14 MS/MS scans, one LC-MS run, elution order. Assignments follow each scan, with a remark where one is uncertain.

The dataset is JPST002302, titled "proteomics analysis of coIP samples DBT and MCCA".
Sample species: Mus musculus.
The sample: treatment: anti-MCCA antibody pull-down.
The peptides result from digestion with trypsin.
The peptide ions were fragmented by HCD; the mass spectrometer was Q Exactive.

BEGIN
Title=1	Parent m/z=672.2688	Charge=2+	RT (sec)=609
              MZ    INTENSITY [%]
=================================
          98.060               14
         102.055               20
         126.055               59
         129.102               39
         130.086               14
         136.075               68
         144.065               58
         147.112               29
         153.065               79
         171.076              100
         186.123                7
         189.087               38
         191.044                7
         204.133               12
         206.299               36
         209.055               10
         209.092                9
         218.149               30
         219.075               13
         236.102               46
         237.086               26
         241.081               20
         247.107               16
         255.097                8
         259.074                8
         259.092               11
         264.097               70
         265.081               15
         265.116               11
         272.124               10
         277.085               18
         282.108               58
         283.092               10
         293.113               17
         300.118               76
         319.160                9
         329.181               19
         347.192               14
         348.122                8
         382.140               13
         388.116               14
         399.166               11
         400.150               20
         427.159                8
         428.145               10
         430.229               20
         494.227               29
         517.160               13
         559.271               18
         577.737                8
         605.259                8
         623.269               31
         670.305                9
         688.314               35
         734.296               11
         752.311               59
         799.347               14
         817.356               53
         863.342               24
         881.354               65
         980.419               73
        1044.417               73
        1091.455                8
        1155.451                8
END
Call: [+42.0106]-EQYEEEM[+15.9949]EAK (fairly confident)
Bonds covered: 8 of 9
Order not fixed by the main ion series: E1-Q2
Assigned peaks:
y1: 147.11
y2: 218.15
y3: 347.19
y4: 494.23
y5: 623.27
y6: 752.31
y7: 881.35
y8: 1044.42
b2: 300.12
y1-18: 129.10
y1-17: 130.09
y3-18: 329.18
y4-64: 430.23
y5-64: 559.27
y5-18: 605.26
y6-64: 688.31
y6-18: 734.30
y7-64: 817.36
y7-18: 863.34
y8-64: 980.42
y9-17: 1155.45
y9-18^2: 577.74
b2-18: 282.11
b2-17: 283.09
a1: 144.07
a2: 272.12
internal-EE-18: 241.08
internal-EM[+15.9949]-18: 259.07
internal-EE: 259.09
internal-YE-28: 265.12
internal-EM[+15.9949]: 277.09
internal-YE: 293.11
internal-M[+15.9949]EA: 348.12
immonium E: 102.06
immonium Y: 136.08

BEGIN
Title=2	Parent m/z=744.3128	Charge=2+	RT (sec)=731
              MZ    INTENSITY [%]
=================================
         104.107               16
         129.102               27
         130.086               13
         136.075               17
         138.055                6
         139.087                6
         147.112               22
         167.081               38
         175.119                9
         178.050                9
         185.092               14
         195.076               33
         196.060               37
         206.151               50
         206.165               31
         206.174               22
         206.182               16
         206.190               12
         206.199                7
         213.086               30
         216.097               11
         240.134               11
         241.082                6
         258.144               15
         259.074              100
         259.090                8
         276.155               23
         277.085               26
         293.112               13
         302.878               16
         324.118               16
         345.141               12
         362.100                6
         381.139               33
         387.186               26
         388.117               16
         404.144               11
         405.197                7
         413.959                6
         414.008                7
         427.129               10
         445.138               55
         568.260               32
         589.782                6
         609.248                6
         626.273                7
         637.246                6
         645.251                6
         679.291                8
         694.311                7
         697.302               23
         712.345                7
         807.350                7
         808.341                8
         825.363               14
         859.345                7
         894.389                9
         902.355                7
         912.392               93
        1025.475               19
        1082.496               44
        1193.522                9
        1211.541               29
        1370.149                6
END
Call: EM[+15.9949]EGLSQQ[+0.9840]YEEK (fairly confident)
Bonds covered: 10 of 11
Order not fixed by the main ion series: E1-M2
Assigned peaks:
y1: 147.11
y2: 276.16
y3: 405.20
y4: 568.26
y5: 697.30
y6: 825.36
y7: 912.39
y8: 1025.48
y9: 1082.50
y10: 1211.54
b2: 277.09
y1-18: 129.10
y1-17: 130.09
y2-18: 258.14
y3-18: 387.19
y5-18: 679.29
y6-18: 807.35
y6-17: 808.34
y7-18: 894.39
y10-18: 1193.52
b2-64: 213.09
b2-18: 259.07
b3-18: 388.12
b4-18: 445.14
b6-18: 645.25
b8-18: 902.36
internal-SQ: 216.10
internal-EE-18: 241.08
internal-EE: 259.09
internal-Q[+0.9840]Y: 293.11
internal-SQQ[+0.9840]: 345.14
immonium Y: 136.08

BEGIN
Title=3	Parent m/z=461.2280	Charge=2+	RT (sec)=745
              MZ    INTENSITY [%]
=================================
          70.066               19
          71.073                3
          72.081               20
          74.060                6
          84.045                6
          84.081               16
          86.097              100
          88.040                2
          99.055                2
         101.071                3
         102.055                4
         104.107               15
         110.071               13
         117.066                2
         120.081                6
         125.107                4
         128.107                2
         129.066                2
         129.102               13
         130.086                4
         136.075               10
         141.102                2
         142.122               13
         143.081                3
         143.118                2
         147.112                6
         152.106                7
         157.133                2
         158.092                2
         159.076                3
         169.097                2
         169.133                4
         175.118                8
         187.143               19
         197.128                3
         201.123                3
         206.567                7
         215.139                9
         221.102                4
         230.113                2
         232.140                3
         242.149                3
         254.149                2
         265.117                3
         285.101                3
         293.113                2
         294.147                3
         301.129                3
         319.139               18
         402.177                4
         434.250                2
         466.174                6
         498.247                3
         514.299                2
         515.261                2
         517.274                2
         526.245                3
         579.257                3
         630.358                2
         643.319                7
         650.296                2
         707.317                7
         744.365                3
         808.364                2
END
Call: LTGAIM[+15.9949]HY (fairly confident)
Bonds covered: 6 of 7
Order not fixed by the main ion series: H7-Y8
Assigned peaks:
y2: 319.14
y3: 466.17
y4: 579.26
y5: 650.30
y6: 707.32
y7: 808.36
b2: 215.14
y2-18: 301.13
y3-64: 402.18
y4-64: 515.26
y6-64: 643.32
y7-64: 744.37
b2-18: 197.13
b3-18: 254.15
a2: 187.14
internal-GA-28: 101.07
internal-GA: 129.07
internal-TG: 159.08
internal-TGA: 230.11
internal-GAI: 242.15
internal-M[+15.9949]H: 285.10
immonium T: 74.06
immonium L/I: 86.10
immonium H: 110.07
immonium Y: 136.08

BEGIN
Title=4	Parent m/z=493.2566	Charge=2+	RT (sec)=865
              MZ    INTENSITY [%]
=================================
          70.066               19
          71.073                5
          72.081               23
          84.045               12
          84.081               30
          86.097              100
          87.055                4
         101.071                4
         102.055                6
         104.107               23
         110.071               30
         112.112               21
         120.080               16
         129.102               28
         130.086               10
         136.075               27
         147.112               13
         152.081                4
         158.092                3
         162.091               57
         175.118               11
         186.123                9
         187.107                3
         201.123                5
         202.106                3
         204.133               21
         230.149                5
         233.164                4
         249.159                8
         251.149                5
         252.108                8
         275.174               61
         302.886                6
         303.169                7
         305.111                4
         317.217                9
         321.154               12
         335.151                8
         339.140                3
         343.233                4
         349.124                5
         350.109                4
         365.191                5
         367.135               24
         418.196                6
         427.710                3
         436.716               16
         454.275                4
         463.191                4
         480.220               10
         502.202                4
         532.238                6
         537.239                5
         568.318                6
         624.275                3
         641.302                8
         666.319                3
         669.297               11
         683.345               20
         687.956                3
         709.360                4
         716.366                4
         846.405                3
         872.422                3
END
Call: [+26.0157]-LYDNHLGK (leaning)
Assigned peaks:
y1: 147.11
y2: 204.13
y3: 317.22
y4: 454.28
y5: 568.32
y6: 683.35
y7: 846.41
b2: 303.17
b3: 418.20
b4: 532.24
b5: 669.30
b5^2: 335.15
y1-18: 129.10
y1-17: 130.09
y2-18: 186.12
y2-17: 187.11
y6-17: 666.32
a1: 112.11
a2: 275.17
a5: 641.30
internal-HL: 251.15
internal-NH: 252.11
internal-NHL: 365.19
internal-DNH: 367.14
internal-DNHL: 480.22
immonium K-17: 84.08
immonium L/I: 86.10
immonium N: 87.06
immonium H: 110.07
immonium Y: 136.08

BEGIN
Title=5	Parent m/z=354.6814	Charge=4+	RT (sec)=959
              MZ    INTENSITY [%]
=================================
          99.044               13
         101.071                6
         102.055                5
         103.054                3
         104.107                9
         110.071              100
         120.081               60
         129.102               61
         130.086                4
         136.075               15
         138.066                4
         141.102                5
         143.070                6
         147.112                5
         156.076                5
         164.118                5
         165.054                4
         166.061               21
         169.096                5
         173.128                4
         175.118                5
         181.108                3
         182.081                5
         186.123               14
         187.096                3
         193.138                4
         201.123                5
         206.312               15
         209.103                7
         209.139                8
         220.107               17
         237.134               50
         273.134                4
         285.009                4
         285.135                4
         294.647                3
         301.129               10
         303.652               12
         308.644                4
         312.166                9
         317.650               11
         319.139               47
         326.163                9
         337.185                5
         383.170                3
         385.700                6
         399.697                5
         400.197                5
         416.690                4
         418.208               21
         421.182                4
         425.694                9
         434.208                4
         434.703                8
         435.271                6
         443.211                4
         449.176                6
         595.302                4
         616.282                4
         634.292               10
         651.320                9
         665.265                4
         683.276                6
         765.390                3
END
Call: GKQEAHFSLVHY (confident)
Bonds covered: 7 of 11
Order not fixed by the main ion series: G1-K2, Q3-H6
Assigned peaks:
y1: 182.08
y2: 319.14
y3: 418.21
y6: 765.39
b2: 186.12
b6: 651.32
b6^2: 326.16
b7^2: 399.70
b8^2: 443.21
y2-18: 301.13
y3-18: 400.20
b2-17: 169.10
b6-17: 634.29
b6-17^2: 317.65
b8-18^2: 434.21
b8-17^2: 434.70
internal-SL-28: 173.13
internal-AH-28: 181.11
internal-SL: 201.12
internal-AH: 209.10
internal-VH-28: 209.14
internal-VH: 237.13
internal-HF: 285.14
immonium Q: 101.07
immonium E: 102.06
immonium H: 110.07
immonium F: 120.08
immonium Y: 136.08

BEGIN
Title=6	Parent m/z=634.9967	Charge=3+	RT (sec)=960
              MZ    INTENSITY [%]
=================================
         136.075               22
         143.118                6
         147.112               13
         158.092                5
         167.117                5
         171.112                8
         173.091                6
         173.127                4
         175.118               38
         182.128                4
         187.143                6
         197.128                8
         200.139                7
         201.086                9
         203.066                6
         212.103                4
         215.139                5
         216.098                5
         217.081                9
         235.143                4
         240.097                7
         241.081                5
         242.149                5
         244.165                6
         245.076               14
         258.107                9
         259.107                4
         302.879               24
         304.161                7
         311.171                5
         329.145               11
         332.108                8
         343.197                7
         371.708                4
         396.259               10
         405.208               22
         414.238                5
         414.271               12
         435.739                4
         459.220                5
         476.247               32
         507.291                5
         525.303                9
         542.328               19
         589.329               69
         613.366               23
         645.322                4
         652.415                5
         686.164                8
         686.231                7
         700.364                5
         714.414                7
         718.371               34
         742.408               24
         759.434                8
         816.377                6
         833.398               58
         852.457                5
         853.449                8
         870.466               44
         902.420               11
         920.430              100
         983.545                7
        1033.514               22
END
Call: KATLQAEQLSN[+0.9840]ELATER (confident)
Bonds covered: 14 of 16
Order not fixed by the main ion series: K1-A2, T3-L4
Assigned peaks:
y1: 175.12
y2: 304.16
y3: 405.21
y4: 476.25
y5: 589.33
y6: 718.37
y7: 833.40
y8: 920.43
y9: 1033.51
b2: 200.14
b4: 414.27
b5: 542.33
b6: 613.37
b7: 742.41
b7^2: 371.71
b8: 870.47
b8^2: 435.74
b9: 983.55
y1-17: 158.09
y4-17: 459.22
y6-18: 700.36
y7-17: 816.38
y8-18: 902.42
b2-18: 182.13
b4-18: 396.26
b5-17: 525.30
b8-18: 852.46
a7: 714.41
internal-AT: 173.09
internal-TL-28: 187.14
internal-TL-18: 197.13
internal-AE: 201.09
internal-SN[+0.9840]: 203.07
internal-TL: 215.14
internal-N[+0.9840]E-28: 217.08
internal-EQ-18: 240.10
internal-LQ: 242.15
internal-N[+0.9840]E: 245.08
internal-EQ: 258.11
internal-QAE: 329.15
internal-SN[+0.9840]E: 332.11
internal-TLQ: 343.20

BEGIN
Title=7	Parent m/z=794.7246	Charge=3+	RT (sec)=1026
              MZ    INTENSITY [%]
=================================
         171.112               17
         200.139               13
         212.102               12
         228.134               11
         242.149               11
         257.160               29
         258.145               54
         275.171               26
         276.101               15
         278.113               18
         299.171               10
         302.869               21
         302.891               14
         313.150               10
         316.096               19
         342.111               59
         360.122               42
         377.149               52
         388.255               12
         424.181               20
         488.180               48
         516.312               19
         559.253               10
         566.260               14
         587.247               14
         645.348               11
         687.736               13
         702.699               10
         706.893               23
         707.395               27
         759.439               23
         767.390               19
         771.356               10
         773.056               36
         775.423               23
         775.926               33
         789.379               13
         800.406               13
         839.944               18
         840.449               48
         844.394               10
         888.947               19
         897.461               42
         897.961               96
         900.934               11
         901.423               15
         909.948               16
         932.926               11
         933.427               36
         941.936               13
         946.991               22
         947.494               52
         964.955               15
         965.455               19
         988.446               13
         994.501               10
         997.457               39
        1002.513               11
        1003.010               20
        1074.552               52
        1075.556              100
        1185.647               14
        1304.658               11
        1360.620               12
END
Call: QTMQ[+0.9840]VDEHARPQTTLEQLQK (tentative); or QTMQVDEHARPQ[+0.9840]TTLEQLQK (doubtful); or Q[+0.9840]TMQVDEHARPQTTLEQLQK (doubtful)
Same sequence; the site is what is uncertain.
Assigned peaks for the leading candidate:
y2: 275.17
y3: 388.26
y4: 516.31
y10: 1185.65
y12^2: 706.89
y13^2: 775.42
y14^2: 839.94
y15^2: 897.46
y16^2: 946.99
y2-18: 257.16
y2-17: 258.15
y15-17^2: 888.95
y17-18^2: 1002.51
b2-18: 212.10
y12^2 13C: 707.40
y13^2 13C: 775.93
y17-18^2 13C: 1003.01

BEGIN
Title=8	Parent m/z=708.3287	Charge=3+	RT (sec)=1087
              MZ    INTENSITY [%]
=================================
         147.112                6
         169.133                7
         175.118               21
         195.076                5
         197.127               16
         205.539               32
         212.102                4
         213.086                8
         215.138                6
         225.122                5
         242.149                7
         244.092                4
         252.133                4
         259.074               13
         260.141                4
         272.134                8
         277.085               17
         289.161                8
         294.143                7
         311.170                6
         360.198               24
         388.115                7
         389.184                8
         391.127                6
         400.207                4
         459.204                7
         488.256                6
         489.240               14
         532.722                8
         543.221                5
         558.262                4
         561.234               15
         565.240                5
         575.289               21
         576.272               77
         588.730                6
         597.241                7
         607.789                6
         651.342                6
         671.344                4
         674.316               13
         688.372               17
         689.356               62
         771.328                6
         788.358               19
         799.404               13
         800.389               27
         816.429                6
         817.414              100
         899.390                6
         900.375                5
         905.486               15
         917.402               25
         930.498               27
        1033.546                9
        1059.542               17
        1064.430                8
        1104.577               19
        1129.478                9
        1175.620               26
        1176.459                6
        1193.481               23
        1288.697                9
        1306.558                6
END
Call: KMEGDLNEM[+15.9949]EIQLSQ[+0.9840]ANR (fairly confident); or KMEGDLNEM[+15.9949]EIQ[+0.9840]LSQANR (doubtful)
Same sequence; the site is what is uncertain.
Bonds covered: 15 of 17
Order not fixed by the main ion series: K1-M2, G4-D5
Assigned peaks for the leading candidate:
y1: 175.12
y2: 289.16
y3: 360.20
y4: 489.24
y5: 576.27
y6: 689.36
y7: 817.41
y8: 930.50
y9: 1059.54
b2: 260.14
b3: 389.18
b5: 561.23
b6: 674.32
b7: 788.36
b8: 917.40
b8^2: 459.20
b9: 1064.43
b9^2: 532.72
b10: 1193.48
b10^2: 597.24
b11: 1306.56
y2-17: 272.13
y5-18: 558.26
y6-18: 671.34
y7-18: 799.40
y7-17: 800.39
y7-18^2: 400.21
b5-18: 543.22
b7-17: 771.33
b8-18: 899.39
b8-17: 900.38
b10-64: 1129.48
b10-17: 1176.46
b10-17^2: 588.73
internal-IQ: 242.15
internal-NE: 244.09
internal-EM[+15.9949]-18: 259.07
internal-EM[+15.9949]: 277.09
internal-NEM[+15.9949]: 391.13

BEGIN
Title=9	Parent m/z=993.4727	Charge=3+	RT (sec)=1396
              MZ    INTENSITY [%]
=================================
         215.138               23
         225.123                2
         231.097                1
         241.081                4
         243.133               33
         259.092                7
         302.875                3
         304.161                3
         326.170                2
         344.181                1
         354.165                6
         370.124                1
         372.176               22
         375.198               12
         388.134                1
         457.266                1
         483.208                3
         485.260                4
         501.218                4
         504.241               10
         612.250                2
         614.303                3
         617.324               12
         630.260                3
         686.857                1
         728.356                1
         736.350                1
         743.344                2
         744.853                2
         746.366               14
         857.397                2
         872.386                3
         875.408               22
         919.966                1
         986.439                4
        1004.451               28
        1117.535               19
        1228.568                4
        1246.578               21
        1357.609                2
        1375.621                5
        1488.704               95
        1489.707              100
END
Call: ELIEKM[+15.9949]NLSAIQDREIC[+57.0215]C[+57.0215]YSISC[+57.0215]K as its M+2 isotope (tentative)
Assigned peaks:
y20^2: 1246.58
b2: 243.13
b4: 485.26
y16-18^2: 986.44
b2-18: 225.12
b7-17: 857.40
a2: 215.14
a4: 457.27
p^2: 1488.70

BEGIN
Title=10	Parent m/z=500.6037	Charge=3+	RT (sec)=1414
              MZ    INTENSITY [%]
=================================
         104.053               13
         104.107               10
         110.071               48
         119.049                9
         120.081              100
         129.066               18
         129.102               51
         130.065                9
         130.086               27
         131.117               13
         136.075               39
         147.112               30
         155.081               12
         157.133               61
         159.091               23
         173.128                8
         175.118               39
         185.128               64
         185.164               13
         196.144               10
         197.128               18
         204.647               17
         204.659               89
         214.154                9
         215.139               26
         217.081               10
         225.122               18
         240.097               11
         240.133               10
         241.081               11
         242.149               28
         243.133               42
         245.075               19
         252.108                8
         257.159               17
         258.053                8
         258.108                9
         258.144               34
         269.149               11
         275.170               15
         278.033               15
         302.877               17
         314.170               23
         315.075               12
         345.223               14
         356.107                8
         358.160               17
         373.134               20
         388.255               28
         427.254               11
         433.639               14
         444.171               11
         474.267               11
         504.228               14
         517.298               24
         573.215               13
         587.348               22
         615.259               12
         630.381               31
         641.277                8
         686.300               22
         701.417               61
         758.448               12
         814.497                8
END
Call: IEDEQALALQ[+0.9840]LQK (confident)
Bonds covered: 10 of 12
Order not fixed by the main ion series: I1-E2, E4-Q5
Assigned peaks:
y1: 147.11
y2: 275.17
y3: 388.26
y4: 517.30
y5: 630.38
y6: 701.42
y7: 814.50
b2: 243.13
b3: 358.16
b5: 615.26
b6: 686.30
y1-18: 129.10
y1-17: 130.09
y2-18: 257.16
y2-17: 258.14
b2-18: 225.12
a2: 215.14
internal-ALQ[+0.9840]: 314.17
internal-DEQ: 373.13
internal-LALQ[+0.9840]: 427.25
internal-DEQA: 444.17

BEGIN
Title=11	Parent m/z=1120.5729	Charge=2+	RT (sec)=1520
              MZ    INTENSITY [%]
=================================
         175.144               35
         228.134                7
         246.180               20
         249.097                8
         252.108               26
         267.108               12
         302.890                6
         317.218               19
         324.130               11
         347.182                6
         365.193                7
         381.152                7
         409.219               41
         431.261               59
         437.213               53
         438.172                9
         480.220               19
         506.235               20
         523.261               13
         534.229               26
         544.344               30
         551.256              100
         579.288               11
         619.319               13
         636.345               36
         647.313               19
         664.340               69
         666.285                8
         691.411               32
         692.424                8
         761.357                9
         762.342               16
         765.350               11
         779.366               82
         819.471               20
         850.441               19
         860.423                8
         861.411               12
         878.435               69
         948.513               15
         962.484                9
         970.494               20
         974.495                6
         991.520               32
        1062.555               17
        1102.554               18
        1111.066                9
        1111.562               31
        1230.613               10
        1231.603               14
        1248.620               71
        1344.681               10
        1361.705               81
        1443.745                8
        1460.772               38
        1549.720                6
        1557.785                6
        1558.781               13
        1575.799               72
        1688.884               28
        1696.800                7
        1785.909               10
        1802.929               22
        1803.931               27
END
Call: NKDGHINVQELGDVM[+15.9949]KQLGK as its M+1 isotope (leaning)
Assigned peaks:
y3: 317.22
y7: 819.47
y9: 991.52
y12: 1361.71
y13: 1460.77
b7: 779.37
b8: 878.44
b11: 1248.62
y9-17: 974.50
y12-17: 1344.68
y13-17: 1443.75
y14-17: 1557.79
b6-18: 647.31
b7-18: 761.36
b7-17: 762.34
b8-18: 860.42
b8-17: 861.41
b11-18: 1230.61
b11-17: 1231.60
p-18^2: 1111.07
p-17^2: 1111.56
internal-HIN: 365.19
y14-17 13C: 1558.78

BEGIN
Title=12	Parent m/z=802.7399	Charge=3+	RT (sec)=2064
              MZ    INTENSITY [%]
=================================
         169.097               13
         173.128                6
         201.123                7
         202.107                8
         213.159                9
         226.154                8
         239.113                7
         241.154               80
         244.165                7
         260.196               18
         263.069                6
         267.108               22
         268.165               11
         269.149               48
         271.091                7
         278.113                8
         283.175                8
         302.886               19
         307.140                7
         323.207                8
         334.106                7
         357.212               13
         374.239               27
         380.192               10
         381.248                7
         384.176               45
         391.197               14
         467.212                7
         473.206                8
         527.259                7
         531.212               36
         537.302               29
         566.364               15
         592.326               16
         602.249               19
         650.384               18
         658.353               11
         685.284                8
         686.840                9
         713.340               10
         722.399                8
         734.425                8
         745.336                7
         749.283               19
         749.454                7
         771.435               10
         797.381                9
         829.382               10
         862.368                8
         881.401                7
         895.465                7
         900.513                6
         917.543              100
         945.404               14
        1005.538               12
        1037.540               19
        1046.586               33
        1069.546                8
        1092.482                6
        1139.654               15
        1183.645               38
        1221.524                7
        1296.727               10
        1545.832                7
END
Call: [+42.0106]-IEDMAM[+15.9949]LTFLHEPAVLYNLK (fairly confident)
Bonds covered: 14 of 19
Order not fixed by the main ion series: I1-M4, P13-A14, L19-K20
Assigned peaks:
y2: 260.20
y3: 374.24
y4: 537.30
y5: 650.38
y6: 749.45
y8: 917.54
y9: 1046.59
y10: 1183.65
y10^2: 592.33
y11: 1296.73
y12^2: 722.40
b4: 531.21
b5: 602.25
b6: 749.28
b7: 862.37
b12^2: 745.34
b14^2: 829.38
y3-17: 357.21
y8-17: 900.51
b6-64: 685.28
b8-18: 945.40
b9-18: 1092.48
internal-PA: 169.10
internal-VL: 213.16
internal-HE-28: 239.11
internal-HE: 267.11
internal-PAV: 268.17
internal-YN: 278.11
internal-LHE: 380.19
internal-PAVL: 381.25
internal-LYN: 391.20
internal-FLHE: 527.26
internal-PAVLYN: 658.35

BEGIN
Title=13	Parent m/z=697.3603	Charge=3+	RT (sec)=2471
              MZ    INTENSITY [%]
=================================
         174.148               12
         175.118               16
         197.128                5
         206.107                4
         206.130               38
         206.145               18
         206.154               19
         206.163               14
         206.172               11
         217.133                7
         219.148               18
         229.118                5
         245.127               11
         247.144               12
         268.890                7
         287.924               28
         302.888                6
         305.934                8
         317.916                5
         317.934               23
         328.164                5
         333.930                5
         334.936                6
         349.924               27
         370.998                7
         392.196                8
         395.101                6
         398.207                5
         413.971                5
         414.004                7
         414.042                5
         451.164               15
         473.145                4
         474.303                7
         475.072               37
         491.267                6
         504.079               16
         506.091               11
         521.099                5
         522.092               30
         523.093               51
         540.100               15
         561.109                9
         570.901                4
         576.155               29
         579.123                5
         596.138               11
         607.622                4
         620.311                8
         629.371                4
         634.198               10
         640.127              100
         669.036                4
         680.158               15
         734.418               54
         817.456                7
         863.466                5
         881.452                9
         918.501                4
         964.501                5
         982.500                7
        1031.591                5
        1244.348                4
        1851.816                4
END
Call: VFQ[+0.9840]PFFVELTM[+15.9949]PYSVIR (leaning)
Assigned peaks:
y1: 175.12
y4: 474.30
y6: 734.42
y7: 881.45
y8: 982.50
b2: 247.14
b5: 620.31
y7-64: 817.46
y8-64: 918.50
y9-64: 1031.59
a2: 219.15

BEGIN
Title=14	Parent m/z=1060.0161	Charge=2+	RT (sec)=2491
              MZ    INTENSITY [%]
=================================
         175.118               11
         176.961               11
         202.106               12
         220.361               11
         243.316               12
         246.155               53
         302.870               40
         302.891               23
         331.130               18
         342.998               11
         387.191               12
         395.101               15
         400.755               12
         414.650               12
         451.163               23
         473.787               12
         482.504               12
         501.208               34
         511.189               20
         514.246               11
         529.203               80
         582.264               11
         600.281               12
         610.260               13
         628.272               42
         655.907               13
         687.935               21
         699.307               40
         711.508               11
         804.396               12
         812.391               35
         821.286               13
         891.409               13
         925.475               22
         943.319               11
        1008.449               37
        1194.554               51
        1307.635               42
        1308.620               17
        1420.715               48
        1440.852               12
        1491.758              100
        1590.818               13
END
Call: [+42.0106]-FSDHVALLSVFQAWDDAR (doubtful)
Assigned peaks:
y1: 175.12
y2: 246.16
y8: 1008.45
y10: 1194.55
y11: 1307.64
y12: 1420.72
y13: 1491.76
y14: 1590.82
b4: 529.20
b5: 628.27
b6: 699.31
b7: 812.39
b8: 925.48
b4-18: 511.19
b5-18: 610.26
a4: 501.21